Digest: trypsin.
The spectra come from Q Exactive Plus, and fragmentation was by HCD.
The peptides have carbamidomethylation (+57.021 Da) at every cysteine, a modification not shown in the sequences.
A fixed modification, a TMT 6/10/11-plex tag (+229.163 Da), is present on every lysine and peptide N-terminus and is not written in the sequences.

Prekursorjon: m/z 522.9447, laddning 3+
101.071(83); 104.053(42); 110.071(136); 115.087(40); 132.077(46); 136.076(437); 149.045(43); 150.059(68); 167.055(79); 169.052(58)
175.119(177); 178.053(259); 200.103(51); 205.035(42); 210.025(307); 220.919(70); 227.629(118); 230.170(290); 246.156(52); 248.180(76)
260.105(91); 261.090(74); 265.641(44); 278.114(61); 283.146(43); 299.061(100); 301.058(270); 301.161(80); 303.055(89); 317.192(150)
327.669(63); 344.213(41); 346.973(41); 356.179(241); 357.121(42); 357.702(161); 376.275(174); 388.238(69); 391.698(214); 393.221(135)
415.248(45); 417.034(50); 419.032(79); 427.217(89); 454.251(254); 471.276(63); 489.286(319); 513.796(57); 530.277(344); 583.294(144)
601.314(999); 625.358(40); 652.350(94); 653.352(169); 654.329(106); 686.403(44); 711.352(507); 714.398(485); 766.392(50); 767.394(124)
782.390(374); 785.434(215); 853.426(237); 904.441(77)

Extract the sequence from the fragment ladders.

The neutral mass calculated from the precursor m/z 522.9447 and charge 3+ is 1565.812 Da.

y ladder (C-terminus first), start = water + proton (19.018):
y1 175.119: +156.101 = R
y2 246.156: +71.037 = A
y3 317.192: +71.036 = A
y4 454.251: +137.059 = H
y5 583.294: +129.043 = E
y6 654.329: +71.035 = A
y7 711.352: +57.023 = G
y8 782.390: +71.038 = A
y9 853.426: +71.036 = A
Going from the last y ion to the whole peptide (MH+): 713.39 = a gap of unknown composition

The b series goes from the N-terminus, and its starting value is a proton (1.007):
b1 344.213: +343.206 = N with the terminal +229.16
b2 415.248: +71.035 = A
b3 530.277: +115.029 = D
b4 601.314: +71.037 = A
b5 714.398: +113.084 = L/I
b6 785.434: +71.036 = A

Peptide: NADALAAGAEHAAR | calculated mass: 1565.811 Da. The mass differences alone cannot distinguish L from I.

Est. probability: 0.99
Assignments: 110.071: H immonium, 175.119: y_1, 200.103: AAG internal, 227.629: y_4^2+, 230.170: tag ion, 246.156: y_2, 283.146: y_5-H2O^2+, 317.192: y_3, 327.669: y_6^2+, 344.213: b_1, 356.179: y_7^2+, 391.698: y_8^2+, 415.248: b_2, 427.217: y_9^2+, 454.251: y_4, 530.277: b_3, 583.294: y_5, 601.314: b_4, 654.329: y_6, 686.403: a_5, 711.352: y_7, 714.398: b_5, 782.390: y_8, 785.434: b_6, 853.426: y_9